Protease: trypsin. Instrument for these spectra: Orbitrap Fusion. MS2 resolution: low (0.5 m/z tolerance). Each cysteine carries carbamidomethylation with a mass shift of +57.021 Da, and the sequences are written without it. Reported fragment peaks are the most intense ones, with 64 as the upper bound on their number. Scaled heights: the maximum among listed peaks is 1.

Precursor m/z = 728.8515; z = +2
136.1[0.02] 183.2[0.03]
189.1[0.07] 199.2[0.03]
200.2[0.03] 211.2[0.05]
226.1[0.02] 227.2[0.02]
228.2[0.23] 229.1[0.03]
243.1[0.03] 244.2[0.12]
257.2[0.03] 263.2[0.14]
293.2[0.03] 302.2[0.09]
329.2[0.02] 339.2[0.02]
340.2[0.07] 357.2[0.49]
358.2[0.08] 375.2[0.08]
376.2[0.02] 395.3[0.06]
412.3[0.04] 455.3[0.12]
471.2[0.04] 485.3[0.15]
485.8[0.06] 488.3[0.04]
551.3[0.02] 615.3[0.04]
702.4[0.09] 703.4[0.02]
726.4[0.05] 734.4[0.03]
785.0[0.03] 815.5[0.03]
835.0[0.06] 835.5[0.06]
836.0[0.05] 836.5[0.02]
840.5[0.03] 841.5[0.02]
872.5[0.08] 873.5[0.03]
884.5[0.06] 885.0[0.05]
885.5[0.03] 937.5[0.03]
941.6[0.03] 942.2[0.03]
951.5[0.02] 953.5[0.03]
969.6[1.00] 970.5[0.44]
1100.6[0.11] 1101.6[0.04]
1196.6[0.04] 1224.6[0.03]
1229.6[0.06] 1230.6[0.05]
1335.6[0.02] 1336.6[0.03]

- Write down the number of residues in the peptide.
  Peptide length = 13 residues.

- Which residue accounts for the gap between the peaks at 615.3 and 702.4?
  The spacing of 87.1 matches serine (S), whose residue mass is 87.0.

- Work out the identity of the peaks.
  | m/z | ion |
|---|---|
| 969.6 | y9 |
| 357.2 | b3 |
| 970.5 | y9 13C |
| 228.2 | b2 |
| 485.3 | y9^2 |
| 455.3 | y4 |
| 244.2 | y2 |
| 1100.6 | y10 |
| 702.4 | y6 |
| 872.5 | y8 |
| 1229.6 | y11 |
| 211.2 | b2-17 |
| 1230.6 | y11 13C |
| 615.3 | y5 |
| 488.3 | b4 |
| 1101.6 | y10 13C |
| 1196.6 | b11-17 |
| 471.2 | b4-17 |
| 873.5 | y8 13C |
| 815.5 | y7 |
| 226.1 | y2-18 |
| 703.4 | y6 13C |
| 339.2 | b3-18 |
| 951.5 | y9-18 |
| 329.2 | a3 |

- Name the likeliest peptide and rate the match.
  LNEMPGLSCPNPK
Confidence: 0.99

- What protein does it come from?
  Aminotransferase (Nmar_0177, A9A1V2), residues 308 to 320.